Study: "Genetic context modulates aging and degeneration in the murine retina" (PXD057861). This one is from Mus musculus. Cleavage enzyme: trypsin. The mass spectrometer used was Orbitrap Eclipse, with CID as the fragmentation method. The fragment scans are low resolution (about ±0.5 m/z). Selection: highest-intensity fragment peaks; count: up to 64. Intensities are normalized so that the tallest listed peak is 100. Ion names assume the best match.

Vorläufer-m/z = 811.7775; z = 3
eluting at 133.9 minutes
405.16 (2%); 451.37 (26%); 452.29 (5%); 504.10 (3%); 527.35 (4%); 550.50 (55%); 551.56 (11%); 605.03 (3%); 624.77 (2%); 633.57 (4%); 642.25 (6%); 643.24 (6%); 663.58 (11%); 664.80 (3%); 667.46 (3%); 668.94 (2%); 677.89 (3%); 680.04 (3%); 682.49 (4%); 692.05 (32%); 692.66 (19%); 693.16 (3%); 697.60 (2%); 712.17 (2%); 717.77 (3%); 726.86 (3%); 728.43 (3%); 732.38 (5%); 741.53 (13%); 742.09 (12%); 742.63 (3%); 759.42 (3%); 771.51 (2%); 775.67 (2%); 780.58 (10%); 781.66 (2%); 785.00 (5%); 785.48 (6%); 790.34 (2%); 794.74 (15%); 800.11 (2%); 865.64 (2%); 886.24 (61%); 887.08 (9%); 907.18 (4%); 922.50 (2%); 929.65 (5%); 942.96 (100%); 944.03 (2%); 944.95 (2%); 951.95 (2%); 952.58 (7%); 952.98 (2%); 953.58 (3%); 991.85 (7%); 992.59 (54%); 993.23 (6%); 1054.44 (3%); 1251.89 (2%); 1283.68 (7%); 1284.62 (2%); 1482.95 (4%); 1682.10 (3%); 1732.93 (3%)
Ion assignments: 451.37 y1, 550.50 y2, 663.58 y3, 794.74 y4, 865.64 y5, 952.58 y6, 667.46 b4, 780.58 b5, 1283.68 b10, 692.05 b11++, 741.53 b12++, 785.00 b13++, 886.24 b15++, 942.96 b16++, 452.29 y1 isotope, 551.56 y2 isotope, 781.66 b5 isotope, 1284.62 b10 isotope
Possible identities:
#1 [+304.2071]-GGTFISDADDVVSAMIVK[+304.2071] | 0.99
Molecular formula: C95[13C]14H179N21[15N]4O34S
Theoretical neutral mass: 2432.3118 Da
Precursor error: -0.5 ppm
Explained intensity: 62%
Cleavages seen: 10 of 17
Taxon: Mus musculus
Precursor neutral mass: 2432.311 Da